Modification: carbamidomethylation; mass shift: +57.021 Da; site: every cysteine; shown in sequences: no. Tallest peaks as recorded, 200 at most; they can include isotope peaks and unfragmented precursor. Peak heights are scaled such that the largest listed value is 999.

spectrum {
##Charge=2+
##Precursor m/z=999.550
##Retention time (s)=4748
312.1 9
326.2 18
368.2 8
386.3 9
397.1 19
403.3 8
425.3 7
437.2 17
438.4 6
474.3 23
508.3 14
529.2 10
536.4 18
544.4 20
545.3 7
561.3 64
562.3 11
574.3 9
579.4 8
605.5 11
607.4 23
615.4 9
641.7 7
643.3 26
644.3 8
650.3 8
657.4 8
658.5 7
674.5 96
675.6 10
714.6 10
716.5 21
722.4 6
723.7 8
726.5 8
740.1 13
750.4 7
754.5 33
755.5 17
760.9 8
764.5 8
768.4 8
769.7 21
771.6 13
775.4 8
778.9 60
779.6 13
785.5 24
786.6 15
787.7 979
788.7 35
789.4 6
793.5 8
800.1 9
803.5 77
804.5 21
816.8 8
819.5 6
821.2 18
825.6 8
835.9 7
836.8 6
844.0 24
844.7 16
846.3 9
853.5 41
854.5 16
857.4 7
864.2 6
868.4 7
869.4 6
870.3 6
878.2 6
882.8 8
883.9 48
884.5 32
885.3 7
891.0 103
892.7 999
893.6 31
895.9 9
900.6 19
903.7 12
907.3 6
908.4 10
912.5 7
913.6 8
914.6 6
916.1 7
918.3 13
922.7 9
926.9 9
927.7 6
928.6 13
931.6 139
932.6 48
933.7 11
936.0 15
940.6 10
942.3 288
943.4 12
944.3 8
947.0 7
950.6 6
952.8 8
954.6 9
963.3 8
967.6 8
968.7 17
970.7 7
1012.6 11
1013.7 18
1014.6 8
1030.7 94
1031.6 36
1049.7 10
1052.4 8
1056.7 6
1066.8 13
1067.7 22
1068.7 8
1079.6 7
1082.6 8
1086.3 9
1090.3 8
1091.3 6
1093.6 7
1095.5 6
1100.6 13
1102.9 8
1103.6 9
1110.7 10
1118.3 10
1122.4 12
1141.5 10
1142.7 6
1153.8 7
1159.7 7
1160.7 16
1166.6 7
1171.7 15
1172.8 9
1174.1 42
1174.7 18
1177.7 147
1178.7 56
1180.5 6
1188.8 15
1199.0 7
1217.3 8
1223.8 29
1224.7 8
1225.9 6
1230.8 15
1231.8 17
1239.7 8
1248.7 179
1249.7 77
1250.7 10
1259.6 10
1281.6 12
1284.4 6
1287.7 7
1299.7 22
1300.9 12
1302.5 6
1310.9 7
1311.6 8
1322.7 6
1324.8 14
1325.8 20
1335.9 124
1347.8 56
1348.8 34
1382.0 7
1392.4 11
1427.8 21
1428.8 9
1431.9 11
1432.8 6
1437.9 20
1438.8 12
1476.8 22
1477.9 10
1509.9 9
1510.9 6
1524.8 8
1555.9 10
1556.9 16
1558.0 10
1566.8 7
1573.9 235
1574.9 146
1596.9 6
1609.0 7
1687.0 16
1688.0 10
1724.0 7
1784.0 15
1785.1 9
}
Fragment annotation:
474.3,y4
561.3,y5
674.5,y6
931.6,y8
1030.7,y9
1177.7,y10
1248.7,y11
1347.8,y12
1476.8,y13
1573.9,y14
787.7,y14(2+)
844.0,y15(2+)
892.7,y16(2+)
942.3,y17(2+)
1067.7,b10
544.4,y5-NH3
785.5,y7-H2O
545.3,y5-NH3 iso1
562.3,y5 iso1
675.6,y6 iso1
786.6,y7-H2O iso1
932.6,y8 iso1
1031.6,y9 iso1
1068.7,b10 iso1
1249.7,y11 iso1
1348.8,y12 iso1
1477.9,y13 iso1
1574.9,y14 iso1
Peptide call: DVPLPEVAFVKELSAQQK
Certainty: confident, 99%
Formula: C91H148N22O28
Bonds covered: 13 of 17
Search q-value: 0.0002
Order not shown by the fragments: K11-E12, A15-K18

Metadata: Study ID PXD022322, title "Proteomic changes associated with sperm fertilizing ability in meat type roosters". Derived from Gallus gallus. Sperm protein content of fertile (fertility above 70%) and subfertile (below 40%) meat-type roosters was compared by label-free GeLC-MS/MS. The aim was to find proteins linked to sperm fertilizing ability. Experimental condition: material: spermatozoa. Digestion: trypsin. Spectrometer: LTQ Orbitrap Velos. Fragment tolerance: 0.5 m/z.